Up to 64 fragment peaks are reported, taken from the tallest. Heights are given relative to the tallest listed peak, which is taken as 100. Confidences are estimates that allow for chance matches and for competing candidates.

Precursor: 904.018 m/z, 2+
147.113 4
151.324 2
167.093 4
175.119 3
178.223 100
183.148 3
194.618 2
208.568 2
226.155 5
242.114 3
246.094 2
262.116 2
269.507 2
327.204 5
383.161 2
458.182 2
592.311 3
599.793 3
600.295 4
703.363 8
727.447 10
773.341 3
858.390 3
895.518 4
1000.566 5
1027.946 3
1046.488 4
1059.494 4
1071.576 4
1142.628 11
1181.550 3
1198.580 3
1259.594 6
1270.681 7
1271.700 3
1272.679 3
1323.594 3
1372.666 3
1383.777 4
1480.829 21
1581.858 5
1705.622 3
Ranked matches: {"KPTPIQAAC(+57.02)IPLALTGR": "secure"}
Elemental formula: C80H139N23O22S
Share of listed intensity explained: 27%
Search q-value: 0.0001
Identified fragments: 175.119 -> y1, 226.155 -> b2, 327.204 -> b3, 727.447 -> y7, 1000.566 -> y9, 1142.628 -> y11, 1270.681 -> y12, 1383.777 -> y13, 1480.829 -> y14, 1581.858 -> y15

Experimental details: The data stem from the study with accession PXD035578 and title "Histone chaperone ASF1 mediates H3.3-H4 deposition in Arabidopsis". The sample analysed here came from Arabidopsis thaliana. Recorded for this sample: strain: Col-0; method: IP-MS, 140 min gradient, Orbitrap. Digestion protease: trypsin. Fragmentation was carried out by HCD.